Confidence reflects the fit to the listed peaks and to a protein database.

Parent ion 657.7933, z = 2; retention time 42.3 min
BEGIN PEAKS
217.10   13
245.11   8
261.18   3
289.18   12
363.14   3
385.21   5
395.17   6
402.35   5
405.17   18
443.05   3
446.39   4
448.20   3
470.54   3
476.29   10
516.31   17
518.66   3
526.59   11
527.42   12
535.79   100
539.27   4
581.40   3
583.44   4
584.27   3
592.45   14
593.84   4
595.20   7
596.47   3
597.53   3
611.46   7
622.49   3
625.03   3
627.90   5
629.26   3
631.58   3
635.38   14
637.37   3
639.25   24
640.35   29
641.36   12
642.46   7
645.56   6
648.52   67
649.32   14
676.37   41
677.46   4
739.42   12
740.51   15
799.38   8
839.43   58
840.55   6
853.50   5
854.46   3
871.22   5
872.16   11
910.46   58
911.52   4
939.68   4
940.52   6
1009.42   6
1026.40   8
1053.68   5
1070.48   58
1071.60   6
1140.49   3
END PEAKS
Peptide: MIC(+57.02)AYC(+57.02)NINR
Conf.: 99%
Calculated mass: 1313.5679 Da; Mass error: +3.2 ppm; Explained intensity: 69%; Bond coverage: 9 of 9; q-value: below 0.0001; Protein's organism: Staphylococcus aureus; Order not fixed by the main ion series: none
Interpreted peaks: 535.79 is y8++ | 648.52 is p-H2O++ | 1070.48 is y8 | 839.43 is y6 | 910.46 is y7 | 676.37 is y5 | 639.25 is b5 | 405.17 is b3 | 516.31 is y4 | 592.45 is y9++ | 217.10 is a2 | 289.18 is y2 | 476.29 is b4 | 1026.40 is b8 | 799.38 is b6 | 245.11 is b2 | 1071.60 is y8 isotope | 1009.42 is b8-NH3 | 840.55 is y6 isotope | 402.35 is y3 | 385.21 is y3-NH3 | 911.52 is y7 isotope | 677.46 is y5 isotope | 1140.49 is b9 | 448.20 is a4

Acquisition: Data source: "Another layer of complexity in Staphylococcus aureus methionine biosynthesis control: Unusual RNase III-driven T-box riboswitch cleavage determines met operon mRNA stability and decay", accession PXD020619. The sample derives from Staphylococcus aureus subsp. aureus str. Newman. Sample conditions: strain: Newman; material: cells; medium: chemically defined medium without methionine; treatment: methionine addition after methionine deprivation; dose: 10 mM methionine; time: 240 min after methionine addition; method: Orbitrap Elite, label-free. Proteolysis was carried out with trypsin. For these spectra the fragmentation method was CID. Low-resolution MS/MS; allow 0.5 m/z on fragment masses.